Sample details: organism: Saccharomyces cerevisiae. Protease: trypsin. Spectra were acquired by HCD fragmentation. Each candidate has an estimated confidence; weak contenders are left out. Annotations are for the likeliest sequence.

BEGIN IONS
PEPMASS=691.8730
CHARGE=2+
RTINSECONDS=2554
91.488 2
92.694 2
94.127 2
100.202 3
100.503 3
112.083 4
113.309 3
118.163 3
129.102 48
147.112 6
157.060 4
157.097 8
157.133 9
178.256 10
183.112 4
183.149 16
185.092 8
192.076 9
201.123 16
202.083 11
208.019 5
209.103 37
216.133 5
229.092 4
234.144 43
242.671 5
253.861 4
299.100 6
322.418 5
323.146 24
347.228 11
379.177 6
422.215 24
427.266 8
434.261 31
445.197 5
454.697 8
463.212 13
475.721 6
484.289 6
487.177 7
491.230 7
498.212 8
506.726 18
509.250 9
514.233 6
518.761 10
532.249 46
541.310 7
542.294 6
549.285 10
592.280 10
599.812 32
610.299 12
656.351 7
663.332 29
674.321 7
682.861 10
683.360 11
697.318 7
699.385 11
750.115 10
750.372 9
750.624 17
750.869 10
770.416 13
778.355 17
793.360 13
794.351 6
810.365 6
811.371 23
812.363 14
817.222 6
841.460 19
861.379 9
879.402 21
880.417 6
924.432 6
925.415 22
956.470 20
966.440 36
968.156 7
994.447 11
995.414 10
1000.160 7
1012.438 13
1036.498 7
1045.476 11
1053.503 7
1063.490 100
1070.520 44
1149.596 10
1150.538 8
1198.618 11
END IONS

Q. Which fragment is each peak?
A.
147.11	y1
234.14	y2
347.23	y3
484.29	y4
541.31	y5
699.39	y7
770.42	y8
841.46	y9
956.47	y10
1070.52	y11
1198.62	y12
599.81	y12²⁺
656.35	y13²⁺
427.27	b4
542.29	b5
1036.50	b11
518.76	b11²⁺
1149.60	b12
129.10	y1-H2O
216.13	y2-H2O
1053.50	y11-NH3
610.30	b13-NH3²⁺
157.13	a2
682.86	precursor-H2O²⁺
683.36	precursor-NH3²⁺

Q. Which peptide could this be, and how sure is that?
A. ALKNDAASAGHISK
Conf.: 99%

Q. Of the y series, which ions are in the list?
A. y1, y2, y3, y4, y5, y7, y8, y9, y10, y11, y12 and y13.